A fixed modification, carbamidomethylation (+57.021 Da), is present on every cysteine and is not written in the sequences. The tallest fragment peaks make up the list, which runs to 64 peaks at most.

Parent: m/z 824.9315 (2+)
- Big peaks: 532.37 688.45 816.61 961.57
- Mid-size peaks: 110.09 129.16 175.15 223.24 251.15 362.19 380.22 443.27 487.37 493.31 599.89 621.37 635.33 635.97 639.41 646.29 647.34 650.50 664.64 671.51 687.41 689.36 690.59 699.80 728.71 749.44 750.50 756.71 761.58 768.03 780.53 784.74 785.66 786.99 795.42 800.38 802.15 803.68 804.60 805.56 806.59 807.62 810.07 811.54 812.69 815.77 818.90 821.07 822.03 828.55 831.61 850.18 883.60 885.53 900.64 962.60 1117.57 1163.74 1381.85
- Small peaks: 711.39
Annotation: y1 175.15, y4 532.37, y5 688.45, y7 900.64, y10^2+ 635.33, y11^2+ 699.80, y12^2+ 756.71, b2 251.15, b3 380.22, b4 493.31, b5 621.37, b6 749.44, b8 961.57, b9 1117.57, b3-H2O 362.19, b7-H2O 828.55, a2 223.24, y5 isotope 689.36, b8 isotope 962.60
Likeliest peptide: HIELQQPDRPPYR
How sure: confident, 99%
PTMs: none | Elemental formula: C73H113N23O21 | Error: +0.2 ppm | Explained intensity: 38% | Bond coverage: 9 of 12 | From protein: Apical membrane antigen AMA1 (TGME49_255260, S8GKS3) | Neutral mass: 1647.848 Da

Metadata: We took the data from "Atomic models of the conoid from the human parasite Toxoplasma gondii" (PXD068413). The biological material was derived from Toxoplasma gondii. Cryo-EM structures of the Toxoplasma gondii conoid complexes were determined and conoid proteins identified. Proteomics of isolated conoid preparations (gel-separated, pooled sections) supported protein identification; a single run is deposited. Protease: trypsin. The mass spectrometer used for acquisition was Orbitrap Eclipse. Expect fragment mass errors of up to 0.5 m/z.